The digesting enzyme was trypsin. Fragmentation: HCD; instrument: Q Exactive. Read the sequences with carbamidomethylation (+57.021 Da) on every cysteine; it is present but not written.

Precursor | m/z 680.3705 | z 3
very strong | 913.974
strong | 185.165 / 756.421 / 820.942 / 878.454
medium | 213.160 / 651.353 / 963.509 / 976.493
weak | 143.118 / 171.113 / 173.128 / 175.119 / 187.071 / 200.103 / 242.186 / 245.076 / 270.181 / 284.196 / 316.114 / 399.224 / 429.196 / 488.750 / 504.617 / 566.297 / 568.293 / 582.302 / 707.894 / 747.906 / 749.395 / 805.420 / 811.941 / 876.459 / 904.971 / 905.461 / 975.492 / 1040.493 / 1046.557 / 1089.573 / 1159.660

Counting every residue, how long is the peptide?
Residues: 19.

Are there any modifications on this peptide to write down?
No, none.

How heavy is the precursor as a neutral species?
2038.090 Da [(m/z − 1.00728) × 3].

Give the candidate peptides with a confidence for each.
LVADEPLGLRPEMTASIAR
Assignment confidence: confident, 99%
Close rivals: none close

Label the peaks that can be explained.
175.12 (y1), 749.40 (y7), 975.49 (y9), 566.30 (y10(2+)), 651.35 (y12(2+)), 707.89 (y13(2+)), 756.42 (y14(2+)), 820.94 (y15(2+)), 913.97 (y17(2+)), 963.51 (y18(2+)), 213.16 (b2), 284.20 (b3), 399.22 (b4), 747.91 (y14-NH3(2+)), 811.94 (y15-H2O(2+)), 904.97 (y17-H2O(2+)), 905.46 (y17-NH3(2+)), 185.17 (a2), 143.12 (internal VA-CO), 171.11 (internal VA), 187.07 (internal AD), 245.08 (internal DE), 316.11 (internal ADE), 976.49 (y9 iso1)